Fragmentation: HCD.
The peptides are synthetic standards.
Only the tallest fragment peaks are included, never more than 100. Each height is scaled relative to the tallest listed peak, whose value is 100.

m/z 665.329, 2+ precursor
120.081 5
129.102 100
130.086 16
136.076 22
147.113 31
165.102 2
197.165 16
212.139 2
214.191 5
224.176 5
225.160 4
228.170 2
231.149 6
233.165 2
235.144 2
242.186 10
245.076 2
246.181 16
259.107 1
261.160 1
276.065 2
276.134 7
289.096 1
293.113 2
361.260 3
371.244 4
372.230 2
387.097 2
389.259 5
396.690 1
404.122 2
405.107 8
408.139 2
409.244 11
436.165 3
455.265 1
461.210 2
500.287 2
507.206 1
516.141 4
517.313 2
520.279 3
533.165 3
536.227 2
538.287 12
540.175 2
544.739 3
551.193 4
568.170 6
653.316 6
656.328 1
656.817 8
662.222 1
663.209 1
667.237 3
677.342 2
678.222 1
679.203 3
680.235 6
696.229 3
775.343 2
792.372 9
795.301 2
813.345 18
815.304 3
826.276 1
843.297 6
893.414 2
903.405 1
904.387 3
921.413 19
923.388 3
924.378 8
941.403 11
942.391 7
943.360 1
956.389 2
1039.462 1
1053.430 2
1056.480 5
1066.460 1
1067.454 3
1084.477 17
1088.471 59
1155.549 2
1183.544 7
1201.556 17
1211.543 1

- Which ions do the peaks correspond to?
  120.081 imm(F)
129.102 y1-H2O
130.086 y1-NH3
136.076 imm(Y)
147.113 y1
214.191 a2
224.176 b2-H2O
225.160 b2-NH3
228.170 y2-H2O
233.165 int IF-CO
242.186 b2
245.076 int DE
246.181 y2
261.160 int IF
276.065 int C[Carbamidomethyl]D
276.134 int FQ
289.096 int QC[Carbamidomethyl]
293.113 int EY
361.260 a3
371.244 b3-H2O
372.230 b3-NH3
387.097 int C[Carbamidomethyl]DE-H2O
389.259 b3
396.690 b6(2+)
404.122 int QC[Carbamidomethyl]D
405.107 int C[Carbamidomethyl]DE
408.139 int DEY
409.244 y3
436.165 int FQC[Carbamidomethyl]
461.210 b7(2+)
500.287 b4-NH3
507.206 int DEYV
517.313 b4
520.279 y4-H2O
533.165 int QC[Carbamidomethyl]DE
536.227 y8-NH3(2+)
538.287 y4
544.739 y8(2+)
551.193 int FQC[Carbamidomethyl]D
568.170 int C[Carbamidomethyl]DEY
653.316 y5
656.328 prec-H2O(2+)
656.817 prec-NH3(2+)
677.342 b5
775.343 b6-NH3
792.372 b6
813.345 y6
893.414 a7
903.405 b7-H2O
904.387 b7-NH3
921.413 b7
923.388 y7-H2O
924.378 y7-NH3
941.403 y7
1056.480 a8
1066.460 b8-H2O
1067.454 b8-NH3
1084.477 b8
1088.471 y8
1155.549 a9
1183.544 b9
1201.556 y9

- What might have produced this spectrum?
  KIFQC[Carbamidomethyl]DEYVK (very strong, 99%)

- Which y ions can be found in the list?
  y1, y2, y3, y4, y5, y6, y7, y8 and y9.

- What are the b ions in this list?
  b2, b3, b4, b5, b6, b7, b8 and b9.